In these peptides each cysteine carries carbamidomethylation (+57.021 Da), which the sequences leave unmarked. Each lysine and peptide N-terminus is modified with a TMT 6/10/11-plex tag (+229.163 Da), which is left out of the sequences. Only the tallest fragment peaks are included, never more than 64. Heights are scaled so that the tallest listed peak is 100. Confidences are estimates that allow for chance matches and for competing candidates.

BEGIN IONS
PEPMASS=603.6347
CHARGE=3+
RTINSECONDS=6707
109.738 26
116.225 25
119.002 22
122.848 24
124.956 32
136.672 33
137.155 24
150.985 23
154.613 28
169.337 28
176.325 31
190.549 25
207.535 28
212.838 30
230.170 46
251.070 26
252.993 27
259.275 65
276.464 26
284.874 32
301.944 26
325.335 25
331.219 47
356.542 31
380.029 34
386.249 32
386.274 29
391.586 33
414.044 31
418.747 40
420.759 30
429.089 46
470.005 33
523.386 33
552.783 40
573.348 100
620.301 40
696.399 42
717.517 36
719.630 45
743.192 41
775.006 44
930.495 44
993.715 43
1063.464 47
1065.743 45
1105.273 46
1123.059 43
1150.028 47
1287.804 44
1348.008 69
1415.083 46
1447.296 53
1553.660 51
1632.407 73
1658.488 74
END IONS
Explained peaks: 620.301: y5 | 331.219: b1 +T | 573.348: b3 +LE | 930.495: b6 +IED | 230.170: intact tag
Candidate: TLEIEDMQTNETR
Match confidence: 90%
Modified residues: only the fixed ones
Formula: C71[13C]4H126N19[15N]O29S
Theoretical neutral mass: 1807.8825 Da
Precursor mass error: -0.1 ppm
Share of listed intensity explained: 13%
Cleavages seen: 4 of 12
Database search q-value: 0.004
Source protein: protein-tyrosine-phosphatase (MGAL_10B000197, A0A8B6BWG4)
Taxon: Mytilus galloprovincialis

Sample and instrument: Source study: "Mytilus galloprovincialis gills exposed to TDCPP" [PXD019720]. The sample originates from Mytilus galloprovincialis. Conditions of this sample: run type: fraction series; material: gills; mixed conditions: control, solvent control (acetone) and TDCPP 10 µg/L at 7 and 28 days; extract: high pH reversed-phase peptide fraction; fraction: fraction 1. Protease: trypsin. The instrument was LTQ Orbitrap Elite.